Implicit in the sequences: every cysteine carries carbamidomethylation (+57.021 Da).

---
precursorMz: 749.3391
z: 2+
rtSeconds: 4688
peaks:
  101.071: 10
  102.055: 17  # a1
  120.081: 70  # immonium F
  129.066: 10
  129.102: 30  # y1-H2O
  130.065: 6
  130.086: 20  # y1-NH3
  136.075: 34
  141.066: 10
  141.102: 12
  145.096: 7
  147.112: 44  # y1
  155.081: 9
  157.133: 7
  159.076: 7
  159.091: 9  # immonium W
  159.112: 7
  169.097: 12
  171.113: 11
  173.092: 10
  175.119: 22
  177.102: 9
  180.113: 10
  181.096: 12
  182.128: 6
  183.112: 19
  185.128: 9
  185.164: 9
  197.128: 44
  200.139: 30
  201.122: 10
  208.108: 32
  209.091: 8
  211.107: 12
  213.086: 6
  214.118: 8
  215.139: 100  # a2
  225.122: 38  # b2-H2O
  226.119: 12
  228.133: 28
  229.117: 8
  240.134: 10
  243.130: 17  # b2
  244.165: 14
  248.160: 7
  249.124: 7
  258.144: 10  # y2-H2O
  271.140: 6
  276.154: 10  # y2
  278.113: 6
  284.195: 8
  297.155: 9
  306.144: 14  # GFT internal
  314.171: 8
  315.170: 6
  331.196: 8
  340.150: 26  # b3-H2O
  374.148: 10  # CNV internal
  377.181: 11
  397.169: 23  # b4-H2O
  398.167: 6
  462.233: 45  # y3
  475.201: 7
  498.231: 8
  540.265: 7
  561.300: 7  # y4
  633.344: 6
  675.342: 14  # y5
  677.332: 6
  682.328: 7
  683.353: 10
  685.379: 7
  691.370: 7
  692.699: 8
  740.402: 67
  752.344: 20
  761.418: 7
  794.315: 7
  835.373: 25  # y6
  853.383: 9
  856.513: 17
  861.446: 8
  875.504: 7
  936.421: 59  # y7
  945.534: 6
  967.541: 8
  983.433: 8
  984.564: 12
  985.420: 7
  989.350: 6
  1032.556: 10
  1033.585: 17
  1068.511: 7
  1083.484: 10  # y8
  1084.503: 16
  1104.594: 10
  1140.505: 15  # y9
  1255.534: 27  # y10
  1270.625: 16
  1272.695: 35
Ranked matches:
- ELDGFTCNVWEK (prob. 99%)
Modified residues: only the fixed ones | Formula: C66H96N16O22S | Error: +2.0 ppm | Share of listed intensity explained: 41% | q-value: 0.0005

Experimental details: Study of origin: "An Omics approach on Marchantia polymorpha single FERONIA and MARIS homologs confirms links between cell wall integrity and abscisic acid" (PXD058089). The sample was sourced from Marchantia polymorpha. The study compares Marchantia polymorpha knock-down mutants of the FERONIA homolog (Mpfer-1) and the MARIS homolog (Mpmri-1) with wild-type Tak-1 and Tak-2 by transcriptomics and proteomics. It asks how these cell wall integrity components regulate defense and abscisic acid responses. Recorded for this sample: run type: fraction series; material: thallus with rhizoids; pooled conditions: Tak-1, Tak-2, Mpfer-1, Mpmri-1; extract: strong cation exchange fractionation; fraction: SCX fraction 5. The proteins were cleaved with trypsin. Precursors were fragmented using HCD; instrument: Q Exactive Plus.